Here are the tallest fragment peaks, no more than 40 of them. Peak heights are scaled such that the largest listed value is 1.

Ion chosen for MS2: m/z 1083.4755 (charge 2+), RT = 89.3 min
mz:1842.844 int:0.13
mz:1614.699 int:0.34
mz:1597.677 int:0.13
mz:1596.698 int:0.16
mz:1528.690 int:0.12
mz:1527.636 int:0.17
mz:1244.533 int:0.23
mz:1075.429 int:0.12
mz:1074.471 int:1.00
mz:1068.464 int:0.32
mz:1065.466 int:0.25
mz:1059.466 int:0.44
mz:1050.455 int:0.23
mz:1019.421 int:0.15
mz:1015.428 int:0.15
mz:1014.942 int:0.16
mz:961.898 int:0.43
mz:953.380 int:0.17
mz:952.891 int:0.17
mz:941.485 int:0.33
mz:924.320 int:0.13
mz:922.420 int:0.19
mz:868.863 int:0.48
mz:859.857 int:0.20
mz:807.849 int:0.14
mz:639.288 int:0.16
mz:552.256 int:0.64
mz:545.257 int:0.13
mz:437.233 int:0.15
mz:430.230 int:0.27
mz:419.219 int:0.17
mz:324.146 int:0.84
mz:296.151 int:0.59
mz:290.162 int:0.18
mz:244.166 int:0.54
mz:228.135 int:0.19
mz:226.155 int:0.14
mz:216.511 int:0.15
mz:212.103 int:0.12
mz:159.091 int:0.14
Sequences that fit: {"HWLDSPWPGFFNVDGEPK and a calcium ion in place of two protons (+37.947 Da), position not fixed by the fragments": 0.40}
Labelled peaks:
mz:1842.844 int:0.13 (n/a)
mz:1614.699 int:0.34 (y14+)
mz:1597.677 int:0.13 (y14-NH3+)
mz:1596.698 int:0.16 (n/a)
mz:1528.690 int:0.12 (n/a)
mz:1527.636 int:0.17 (n/a)
mz:1244.533 int:0.23 (y11+)
mz:1075.429 int:0.12 (n/a)
mz:1074.471 int:1.00 (p-H2O++)
mz:1068.464 int:0.32 (n/a)
mz:1065.466 int:0.25 (n/a)
mz:1059.466 int:0.44 (n/a)
mz:1050.455 int:0.23 (n/a)
mz:1019.421 int:0.15 (n/a)
mz:1015.428 int:0.15 (n/a)
mz:1014.942 int:0.16 (y17++)
mz:961.898 int:0.43 (b16++)
mz:953.380 int:0.17 (b16-NH3++)
mz:952.891 int:0.17 (b16-H2O++)
mz:941.485 int:0.33 (n/a)
mz:924.320 int:0.13 (n/a)
mz:922.420 int:0.19 (b7+)
mz:868.863 int:0.48 (b14++)
mz:859.857 int:0.20 (b14-H2O++)
mz:807.849 int:0.14 (y14++)
mz:639.288 int:0.16 (b5+)
mz:552.256 int:0.64 (b4+)
mz:545.257 int:0.13 (n/a)
mz:437.233 int:0.15 (b3+)
mz:430.230 int:0.27 (y4+)
mz:419.219 int:0.17 (b3-H2O+)
mz:324.146 int:0.84 (b2+)
mz:296.151 int:0.59 (a2+)
mz:290.162 int:0.18 (n/a)
mz:244.166 int:0.54 (y2+)
mz:228.135 int:0.19 (n/a)
mz:226.155 int:0.14 (y2-H2O+)
mz:216.511 int:0.15 (n/a)
mz:212.103 int:0.12 (n/a)
mz:159.091 int:0.14 (Imm-W)

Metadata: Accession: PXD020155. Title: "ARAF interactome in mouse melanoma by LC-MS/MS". The specimen is from Mus musculus. Sample details: strain: NRAS-mutated mouse melanoma cells; material: cultured melanoma cells; medium: HAM F-12 with 10% fetal bovine serum; extract: anti-ARAF immunoprecipitation, on-bead tryptic digest. The enzyme used for digestion was trypsin. MS2 spectra: HCD, acquired on Q Exactive HF-X.